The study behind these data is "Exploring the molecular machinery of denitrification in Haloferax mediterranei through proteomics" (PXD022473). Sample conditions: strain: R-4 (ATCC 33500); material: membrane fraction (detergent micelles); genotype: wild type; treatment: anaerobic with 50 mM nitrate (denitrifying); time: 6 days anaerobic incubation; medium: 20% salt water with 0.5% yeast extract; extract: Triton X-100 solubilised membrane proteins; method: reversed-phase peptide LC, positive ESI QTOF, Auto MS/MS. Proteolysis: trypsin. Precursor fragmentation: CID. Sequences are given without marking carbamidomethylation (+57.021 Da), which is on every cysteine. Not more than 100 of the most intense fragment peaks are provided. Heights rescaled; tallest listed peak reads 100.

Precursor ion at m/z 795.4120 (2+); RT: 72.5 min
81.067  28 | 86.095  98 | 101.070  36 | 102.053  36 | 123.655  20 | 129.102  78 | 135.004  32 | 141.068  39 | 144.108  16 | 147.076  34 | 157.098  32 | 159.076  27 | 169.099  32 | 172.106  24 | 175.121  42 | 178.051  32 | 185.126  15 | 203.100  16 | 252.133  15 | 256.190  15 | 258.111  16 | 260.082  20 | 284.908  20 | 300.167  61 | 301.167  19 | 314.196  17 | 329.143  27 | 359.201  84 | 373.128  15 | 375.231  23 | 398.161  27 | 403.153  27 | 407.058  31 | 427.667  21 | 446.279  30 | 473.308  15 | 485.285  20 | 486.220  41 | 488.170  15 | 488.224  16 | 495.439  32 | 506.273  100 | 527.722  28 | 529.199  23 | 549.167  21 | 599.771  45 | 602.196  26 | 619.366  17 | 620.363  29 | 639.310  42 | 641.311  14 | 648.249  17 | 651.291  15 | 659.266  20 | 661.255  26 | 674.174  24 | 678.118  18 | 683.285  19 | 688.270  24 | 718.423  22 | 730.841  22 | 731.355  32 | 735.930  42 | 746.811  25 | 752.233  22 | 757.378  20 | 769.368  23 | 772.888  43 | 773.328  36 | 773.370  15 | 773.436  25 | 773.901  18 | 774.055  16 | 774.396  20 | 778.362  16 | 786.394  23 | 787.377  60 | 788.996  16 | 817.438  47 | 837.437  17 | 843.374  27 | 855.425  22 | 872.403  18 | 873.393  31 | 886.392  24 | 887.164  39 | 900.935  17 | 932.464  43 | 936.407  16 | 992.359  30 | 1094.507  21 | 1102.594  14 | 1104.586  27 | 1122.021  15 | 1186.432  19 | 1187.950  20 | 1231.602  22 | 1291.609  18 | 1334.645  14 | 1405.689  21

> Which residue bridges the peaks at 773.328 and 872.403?
The difference is 99.075, which corresponds to valine (V), residue mass 99.068.

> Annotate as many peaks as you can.
y1 +R 175.12, y3 +PS 359.20, y4 +F 506.27, y5 +L 619.37, y6 +V 718.42, y10 1104.59, y12 +DD 1334.65, y13 +A 1405.69, b2 +LA 185.13, b5 +ADD 486.22, b8 +TDA 773.33, b9 +V 872.40, b12 +VLF 1231.60, parent-18^2+ 786.39, imm. L/I 86.10

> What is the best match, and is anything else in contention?
LAADDTDAVVLFPSR - 0.99

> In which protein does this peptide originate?
Peptidase (pepQ1, I3R3A4), residues 15 to 29.